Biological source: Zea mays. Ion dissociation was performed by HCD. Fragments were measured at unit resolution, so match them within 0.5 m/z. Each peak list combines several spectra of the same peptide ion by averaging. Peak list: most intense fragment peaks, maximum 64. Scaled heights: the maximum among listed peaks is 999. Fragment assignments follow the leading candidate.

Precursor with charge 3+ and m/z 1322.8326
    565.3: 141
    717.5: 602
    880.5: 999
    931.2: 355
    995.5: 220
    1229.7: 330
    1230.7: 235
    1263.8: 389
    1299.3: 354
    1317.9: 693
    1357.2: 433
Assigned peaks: y(6) 717.5 | y(7) +Y 880.5 | y(8) +D 995.5 | y(10) +PH 1229.7 | y(15)^2+ 931.2 | y(20)^2+ 1263.8 | y(21)^2+ +A 1299.3 | b(5) 565.3 | y(10) isotope 1230.7
Proposed peptide: C(cam)LAYGC(cam)C(cam)ELENATC(cam)C(cam)EDHSSC(cam)C(cam)PHDYPVC(cam)SVR - 90%
Modified residues: carbamidomethylation on C1, carbamidomethylation on C6, carbamidomethylation on C7, carbamidomethylation on C14, carbamidomethylation on C15, carbamidomethylation on C21, carbamidomethylation on C22 and carbamidomethylation on C29; Theoretical neutral mass: 3965.4759 Da; Intensity explained: 76%